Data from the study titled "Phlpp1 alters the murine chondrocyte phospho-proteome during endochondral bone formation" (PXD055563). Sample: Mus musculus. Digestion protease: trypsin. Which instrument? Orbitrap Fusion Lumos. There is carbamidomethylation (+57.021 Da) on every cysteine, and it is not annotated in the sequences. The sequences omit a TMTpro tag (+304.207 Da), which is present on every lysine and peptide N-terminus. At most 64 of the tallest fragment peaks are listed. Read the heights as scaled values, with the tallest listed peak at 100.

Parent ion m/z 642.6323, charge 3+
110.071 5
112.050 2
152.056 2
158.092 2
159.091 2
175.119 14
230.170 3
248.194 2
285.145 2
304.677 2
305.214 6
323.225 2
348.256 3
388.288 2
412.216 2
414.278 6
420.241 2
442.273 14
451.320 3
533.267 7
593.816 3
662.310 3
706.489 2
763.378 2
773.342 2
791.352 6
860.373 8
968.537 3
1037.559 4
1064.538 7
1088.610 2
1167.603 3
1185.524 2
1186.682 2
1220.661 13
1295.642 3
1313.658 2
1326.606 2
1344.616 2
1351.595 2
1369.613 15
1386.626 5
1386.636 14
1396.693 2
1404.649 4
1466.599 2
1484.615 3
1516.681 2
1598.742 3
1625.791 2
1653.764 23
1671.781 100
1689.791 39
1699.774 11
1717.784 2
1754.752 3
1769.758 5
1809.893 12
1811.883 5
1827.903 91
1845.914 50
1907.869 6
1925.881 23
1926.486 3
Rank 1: HPSWRS(ph)EETQER (prob. 95%)
Mods: phosphorylation on S6
Calculated mass: 1924.8753 Da
Mass error: -0.1 ppm
Share of listed intensity explained: 22%
Protein match: Eukaryotic translation initiation factor 4B (Eif4b, Q8BGD9)
Location: 404-415
Protein's organism: Mus musculus
Observed mass: 1924.875 Da
Identified fragments:
  110.07 imm H
  158.09 y1-NH3+
  159.09 imm W
  175.12 y1+
  304.68 b3-H2O++
  305.21 whole tag
  414.28 a1+
  442.27 b1+
  533.27 y4+
  662.31 y5+
  773.34 y6-H2O+
  791.35 y6+
  860.37 y7-H3PO4+
  968.54 b5+
  1037.56 b6-H3PO4+
  1295.64 b8-H3PO4+
  1386.64 y11-H3PO4+
  1396.69 b9-H3PO4+
  1466.60 y11-H2O+
  1484.62 y11+
  1925.88 prec+